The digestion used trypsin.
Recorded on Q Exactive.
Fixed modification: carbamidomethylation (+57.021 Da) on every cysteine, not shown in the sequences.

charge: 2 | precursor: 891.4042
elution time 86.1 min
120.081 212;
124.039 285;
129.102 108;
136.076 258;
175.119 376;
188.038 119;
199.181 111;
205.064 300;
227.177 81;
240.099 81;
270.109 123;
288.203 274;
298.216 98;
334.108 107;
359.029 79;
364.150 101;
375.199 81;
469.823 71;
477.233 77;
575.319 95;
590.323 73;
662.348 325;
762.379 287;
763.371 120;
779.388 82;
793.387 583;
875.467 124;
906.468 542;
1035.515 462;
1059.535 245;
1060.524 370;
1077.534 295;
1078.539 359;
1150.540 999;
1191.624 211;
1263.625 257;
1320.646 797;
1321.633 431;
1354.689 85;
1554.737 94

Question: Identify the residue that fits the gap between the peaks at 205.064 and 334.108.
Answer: The two peaks differ by 129.044; this matches glutamate (E), residue mass 129.043.

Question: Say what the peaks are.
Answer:
  175.119 y1 +R
  375.199 y3 +AE
  575.319 y5 +SL
  662.348 y6 +S
  793.387 y7 +M
  906.468 y8 +I
  1035.515 y9 +E
  1150.540 y10 +D
  1263.625 y11 +I
  1320.646 y12 +G
  205.064 b2 +GM[+15.9949]
  334.108 b3 +E
  270.109 b3-CH4SO

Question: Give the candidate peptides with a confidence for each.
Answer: GM[+15.9949]EQGIDEIMSSLAER (prob. 99%)

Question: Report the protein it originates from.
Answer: Ferredoxin--NADP reductase, chloroplastic (LOC101261284, A0A3Q7F8X2), residues 324 to 339.

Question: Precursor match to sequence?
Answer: Expected m/z 891.4059; deviation -1.9 ppm.

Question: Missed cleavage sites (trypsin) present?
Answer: None present.